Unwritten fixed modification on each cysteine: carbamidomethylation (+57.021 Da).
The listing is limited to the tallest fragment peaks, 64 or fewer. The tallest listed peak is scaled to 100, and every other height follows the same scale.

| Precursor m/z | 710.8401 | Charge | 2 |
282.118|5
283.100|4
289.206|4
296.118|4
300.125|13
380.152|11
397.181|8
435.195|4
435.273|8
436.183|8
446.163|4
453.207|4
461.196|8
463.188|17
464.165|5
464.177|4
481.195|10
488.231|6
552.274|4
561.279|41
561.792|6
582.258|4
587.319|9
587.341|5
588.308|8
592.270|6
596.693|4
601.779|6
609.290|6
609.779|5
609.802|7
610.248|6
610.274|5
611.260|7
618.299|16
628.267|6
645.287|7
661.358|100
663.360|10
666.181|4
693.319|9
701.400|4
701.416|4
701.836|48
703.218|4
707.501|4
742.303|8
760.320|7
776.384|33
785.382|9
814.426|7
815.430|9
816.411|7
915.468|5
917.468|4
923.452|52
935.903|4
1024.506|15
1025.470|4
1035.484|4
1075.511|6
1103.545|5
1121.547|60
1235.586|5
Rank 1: QGNPTFDPEFIR
Reliability: 99%
Alternatives: n/a
PTMs: none
Theoretical neutral mass: 1419.6783 Da
Mass error: -8.9 ppm
Intensity explained: 68%
Bond coverage: 7 of 11
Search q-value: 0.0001
Measured neutral mass: 1419.666 Da
Stretches of unproven order: Q1-G2, P8-E9, F10-R12
Explained peaks: y5+ at 661.36, y9+ at 1121.55, y7+ at 923.45, precursor-H2O++ at 701.84, y9++ at 561.28, y6+ at 776.38, y10++ at 618.30, y8+ at 1024.51, b3+ at 300.13, b4-NH3+ at 380.15, b5-NH3+ at 481.20, b7-H2O+ at 742.30, b4+ at 397.18, y3+ at 435.27, internal-PTFD at 461.20, b7+ at 760.32, b6+ at 645.29, b6-NH3+ at 628.27, y10-H2O++ at 609.29, y10+ at 1235.59, y9-H2O+ at 1103.55, y10-NH3++ at 609.78, b3-H2O+ at 282.12, b3-NH3+ at 283.10, y9-H2O++ at 552.27

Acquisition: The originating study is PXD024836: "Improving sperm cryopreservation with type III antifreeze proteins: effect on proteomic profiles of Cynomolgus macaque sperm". Recorded for this sample: organism: Macaca fascicularis; material: sperm. Cleavage enzyme: trypsin. Instrument | timsTOF Pro.